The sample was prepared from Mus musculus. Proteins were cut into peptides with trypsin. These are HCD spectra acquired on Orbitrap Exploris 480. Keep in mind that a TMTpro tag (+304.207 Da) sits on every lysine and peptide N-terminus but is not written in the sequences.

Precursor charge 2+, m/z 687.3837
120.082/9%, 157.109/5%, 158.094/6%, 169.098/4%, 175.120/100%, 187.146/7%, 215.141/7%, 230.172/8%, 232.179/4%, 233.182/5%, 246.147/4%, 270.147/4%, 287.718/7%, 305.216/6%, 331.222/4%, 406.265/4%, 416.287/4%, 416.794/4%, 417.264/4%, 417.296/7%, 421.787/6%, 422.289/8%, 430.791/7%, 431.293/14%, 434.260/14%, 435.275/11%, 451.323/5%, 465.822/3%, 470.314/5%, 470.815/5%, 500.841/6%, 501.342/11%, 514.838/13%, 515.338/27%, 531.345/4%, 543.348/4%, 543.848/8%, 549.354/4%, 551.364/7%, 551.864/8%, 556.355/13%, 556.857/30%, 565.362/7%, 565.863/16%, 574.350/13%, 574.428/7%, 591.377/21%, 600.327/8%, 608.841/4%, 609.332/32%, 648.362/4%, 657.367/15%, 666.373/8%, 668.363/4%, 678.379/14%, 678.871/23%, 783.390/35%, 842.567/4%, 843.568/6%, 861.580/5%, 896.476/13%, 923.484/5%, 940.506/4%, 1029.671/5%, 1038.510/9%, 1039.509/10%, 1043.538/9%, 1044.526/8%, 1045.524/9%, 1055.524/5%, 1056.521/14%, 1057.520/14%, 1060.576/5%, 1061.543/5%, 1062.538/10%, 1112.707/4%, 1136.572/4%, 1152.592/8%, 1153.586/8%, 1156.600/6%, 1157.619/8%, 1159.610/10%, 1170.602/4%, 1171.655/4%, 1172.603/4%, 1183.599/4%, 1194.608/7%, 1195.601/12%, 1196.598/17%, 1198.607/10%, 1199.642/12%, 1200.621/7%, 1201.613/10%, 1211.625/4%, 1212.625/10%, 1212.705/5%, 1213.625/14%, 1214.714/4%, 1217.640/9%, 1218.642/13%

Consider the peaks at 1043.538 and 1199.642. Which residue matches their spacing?
Gap 156.104: arginine (R), residue mass 156.101.

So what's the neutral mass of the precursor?
The m/z less the proton mass (1.00728), all multiplied by 2, is 1372.753 Da.

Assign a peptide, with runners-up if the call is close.
EFSDIFRR
Match probability: 0.95
Competing matches: nothing close

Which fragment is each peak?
[(175.120, "y1"), (783.390, "b4"), (678.871, "p-NH3++"), (591.377, "y4"), (678.379, "p-H2O++"), (434.260, "b1"), (574.350, "y4-NH3"), (896.476, "b5"), (1199.642, "b7"), (1043.538, "b6"), (120.082, "imm F"), (600.327, "b7++"), (305.216, "cleaved tag"), (158.094, "y1-NH3"), (157.109, "y1-H2O"), (923.484, "y7-NH3"), (1171.655, "a7"), (940.506, "y7"), (417.264, "internal IFR"), (331.222, "y2"), (668.363, "b3"), (406.265, "a1")]

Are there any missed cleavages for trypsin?
Count: 1. Location: after R7.